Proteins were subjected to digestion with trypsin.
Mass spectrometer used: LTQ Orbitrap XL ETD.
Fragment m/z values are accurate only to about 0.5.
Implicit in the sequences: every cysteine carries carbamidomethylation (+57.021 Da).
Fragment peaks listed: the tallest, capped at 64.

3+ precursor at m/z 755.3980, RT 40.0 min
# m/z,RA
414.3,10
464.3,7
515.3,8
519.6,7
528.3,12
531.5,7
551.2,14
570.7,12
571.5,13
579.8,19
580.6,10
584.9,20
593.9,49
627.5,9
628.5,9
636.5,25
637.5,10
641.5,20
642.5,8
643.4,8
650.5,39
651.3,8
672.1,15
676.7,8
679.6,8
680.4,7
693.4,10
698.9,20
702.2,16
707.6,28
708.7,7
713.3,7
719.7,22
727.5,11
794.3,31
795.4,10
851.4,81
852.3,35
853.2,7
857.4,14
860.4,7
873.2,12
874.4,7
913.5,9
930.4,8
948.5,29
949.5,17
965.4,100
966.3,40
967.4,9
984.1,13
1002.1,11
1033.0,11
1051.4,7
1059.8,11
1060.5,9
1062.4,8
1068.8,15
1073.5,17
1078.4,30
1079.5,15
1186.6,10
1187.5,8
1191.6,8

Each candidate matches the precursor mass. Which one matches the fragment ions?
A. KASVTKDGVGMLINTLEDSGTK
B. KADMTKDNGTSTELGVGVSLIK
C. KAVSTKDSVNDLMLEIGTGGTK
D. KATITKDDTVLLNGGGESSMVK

(D)
Matches (b and y ions) = 8 for A, 7 for B, 5 for C and 21 for D.

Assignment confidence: 0.99
Fragment assignments:
m/z 464.3: y4
m/z 551.2: y5
m/z 794.3: y8
m/z 851.4: y9
m/z 965.4: y10
m/z 1078.4: y11
m/z 1191.6: y12
m/z 1033.0: y20²⁺
m/z 1068.8: y21²⁺
m/z 414.3: b4
m/z 515.3: b5
m/z 643.4: b6
m/z 1073.5: b10
m/z 1186.6: b11
m/z 593.9: b11²⁺
m/z 650.5: b12²⁺
m/z 707.6: b13²⁺
m/z 857.4: b17²⁺
m/z 584.9: b11-H2O²⁺
m/z 641.5: b12-H2O²⁺
m/z 1059.8: b21²⁺ or y21-H2O²⁺
m/z 795.4: y8 iso1
m/z 852.3: y9 iso1
m/z 966.3: y10 iso1
m/z 1079.5: y11 iso1
m/z 1187.5: b11 iso1